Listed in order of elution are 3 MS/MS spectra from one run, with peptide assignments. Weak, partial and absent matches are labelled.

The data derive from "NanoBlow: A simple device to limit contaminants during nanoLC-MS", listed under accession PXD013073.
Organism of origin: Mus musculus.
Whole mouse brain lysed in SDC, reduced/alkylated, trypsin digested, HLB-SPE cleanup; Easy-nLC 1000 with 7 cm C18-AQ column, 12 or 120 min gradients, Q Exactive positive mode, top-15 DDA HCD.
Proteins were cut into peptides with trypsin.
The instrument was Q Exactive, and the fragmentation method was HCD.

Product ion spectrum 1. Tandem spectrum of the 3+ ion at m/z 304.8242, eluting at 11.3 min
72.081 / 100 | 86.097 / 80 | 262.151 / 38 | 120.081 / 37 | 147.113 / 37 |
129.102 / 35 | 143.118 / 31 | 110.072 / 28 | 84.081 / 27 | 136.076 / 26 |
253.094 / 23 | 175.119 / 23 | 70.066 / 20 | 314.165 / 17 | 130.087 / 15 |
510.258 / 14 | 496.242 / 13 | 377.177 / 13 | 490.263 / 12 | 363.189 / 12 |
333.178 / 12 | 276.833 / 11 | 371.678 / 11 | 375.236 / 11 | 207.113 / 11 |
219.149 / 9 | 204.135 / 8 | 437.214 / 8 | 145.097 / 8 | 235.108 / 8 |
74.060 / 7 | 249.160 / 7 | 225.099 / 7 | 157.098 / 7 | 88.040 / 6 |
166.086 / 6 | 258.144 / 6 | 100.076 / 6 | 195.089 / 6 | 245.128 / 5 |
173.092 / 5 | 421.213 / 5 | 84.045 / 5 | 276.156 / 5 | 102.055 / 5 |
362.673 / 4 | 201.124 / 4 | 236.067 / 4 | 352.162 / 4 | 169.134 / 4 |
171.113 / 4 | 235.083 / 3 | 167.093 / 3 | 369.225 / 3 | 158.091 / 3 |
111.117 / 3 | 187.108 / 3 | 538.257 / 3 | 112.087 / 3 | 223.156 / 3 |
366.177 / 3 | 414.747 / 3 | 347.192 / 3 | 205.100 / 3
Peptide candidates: no reliable match
Precursor neutral mass: 911.451 Da

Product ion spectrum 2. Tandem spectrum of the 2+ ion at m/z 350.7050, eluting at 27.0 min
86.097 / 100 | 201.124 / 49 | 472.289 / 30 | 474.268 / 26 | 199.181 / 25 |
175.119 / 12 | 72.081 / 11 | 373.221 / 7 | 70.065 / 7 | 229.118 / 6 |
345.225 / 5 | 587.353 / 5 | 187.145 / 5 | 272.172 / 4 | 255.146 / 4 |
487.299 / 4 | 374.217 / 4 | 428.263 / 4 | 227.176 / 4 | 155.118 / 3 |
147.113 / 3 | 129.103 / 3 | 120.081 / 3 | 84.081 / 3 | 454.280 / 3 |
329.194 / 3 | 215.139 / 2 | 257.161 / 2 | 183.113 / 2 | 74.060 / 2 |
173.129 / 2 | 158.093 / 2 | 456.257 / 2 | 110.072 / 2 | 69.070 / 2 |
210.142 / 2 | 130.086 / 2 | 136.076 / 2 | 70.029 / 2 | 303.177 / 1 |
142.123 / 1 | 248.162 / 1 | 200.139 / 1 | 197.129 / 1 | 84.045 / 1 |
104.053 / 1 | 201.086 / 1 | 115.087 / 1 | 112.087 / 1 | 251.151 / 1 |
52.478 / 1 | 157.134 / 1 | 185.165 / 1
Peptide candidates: unidentified
Precursor neutral mass: 699.395 Da

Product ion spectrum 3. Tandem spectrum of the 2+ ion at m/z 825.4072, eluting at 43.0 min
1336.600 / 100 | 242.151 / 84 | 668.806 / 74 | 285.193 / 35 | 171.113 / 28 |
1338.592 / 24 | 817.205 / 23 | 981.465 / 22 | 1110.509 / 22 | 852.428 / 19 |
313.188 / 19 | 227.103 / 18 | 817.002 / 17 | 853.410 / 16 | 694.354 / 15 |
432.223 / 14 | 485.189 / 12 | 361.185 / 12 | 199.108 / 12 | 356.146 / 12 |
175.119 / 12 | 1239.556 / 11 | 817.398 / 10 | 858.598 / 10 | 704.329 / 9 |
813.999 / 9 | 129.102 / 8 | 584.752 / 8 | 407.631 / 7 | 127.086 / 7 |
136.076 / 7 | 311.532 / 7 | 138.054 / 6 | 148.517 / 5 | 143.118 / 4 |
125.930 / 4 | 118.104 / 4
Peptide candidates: unidentified
Precursor neutral mass: 1648.800 Da